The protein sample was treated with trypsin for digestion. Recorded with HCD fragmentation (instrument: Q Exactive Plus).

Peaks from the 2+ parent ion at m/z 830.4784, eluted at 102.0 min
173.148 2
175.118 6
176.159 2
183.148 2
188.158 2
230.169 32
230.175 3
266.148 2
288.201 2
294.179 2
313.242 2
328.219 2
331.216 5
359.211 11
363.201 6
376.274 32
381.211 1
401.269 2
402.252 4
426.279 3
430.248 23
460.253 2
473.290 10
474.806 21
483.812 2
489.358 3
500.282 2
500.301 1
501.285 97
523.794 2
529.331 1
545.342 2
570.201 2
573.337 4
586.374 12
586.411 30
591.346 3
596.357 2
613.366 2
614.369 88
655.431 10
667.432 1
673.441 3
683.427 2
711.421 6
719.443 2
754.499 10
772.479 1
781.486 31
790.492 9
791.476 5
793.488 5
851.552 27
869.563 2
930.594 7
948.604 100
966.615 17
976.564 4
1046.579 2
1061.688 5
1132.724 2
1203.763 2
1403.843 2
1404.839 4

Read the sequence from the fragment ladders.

The precursor ion at m/z 830.4784 carries charge 2+, so its neutral mass is 1658.942 Da.

For the y series, read from the C-terminus and start from water plus a proton (19.018):
y1 376.274: +357.256 = K(+229.16)
y2 489.358: +113.084 = L/I
y3 586.411: +97.053 = P
y? 1046.579: +460.168 = residues not identified by this step
What remains between the final y ion and the whole peptide (MH+)? 613.37 = residues not identified by this step

b series from the N-terminal end, starting value H+ (1.007):
b1 359.211: +358.204 = E with the terminal +229.16
b2 430.248: +71.037 = A
b3 501.285: +71.037 = A
b4 614.369: +113.084 = L/I
b5 711.421: +97.052 = P

b 711.421 plus y 586.411 differs from the neutral mass plus two protons by 363.12 = residues not identified by this step

These steps get as far as [+229.1629]-EAALP<gap 363.12>PLK[+229.1629], leaving the gaps open. Each L may be isoleucine.

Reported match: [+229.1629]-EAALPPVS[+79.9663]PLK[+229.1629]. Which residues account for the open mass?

- PVS[+79.9663]: calculated 363.120, observed 363.12
The whole peptide comes to 1658.941 Da, against 1658.942 measured.

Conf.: high, 99%
Identified fragments:
- 230.169: tag ion
- 294.179: internal-PPV
- 331.216: a1
- 359.211: b1
- 376.274: y1
- 402.252: a2
- 426.279: y6-H3PO4^2
- 430.248: b2
- 473.290: a3
- 474.806: y7-H3PO4^2
- 489.358: y2
- 501.285: b3
- 523.794: y7^2
- 586.374: a4
- 586.411: y3
- 596.357: b4-H2O
- 614.369: b4
- 655.431: y4-H3PO4
- 683.427: a5
- 711.421: b5
- 754.499: y5-H3PO4
- 781.486: precursor-H3PO4^2
- 851.552: y6-H3PO4
- 948.604: y7-H3PO4
- 976.564: b8-H3PO4
- 1046.579: y7
- 1061.688: y8-H3PO4
- 1132.724: y9-H3PO4
- 1203.763: y10-H3PO4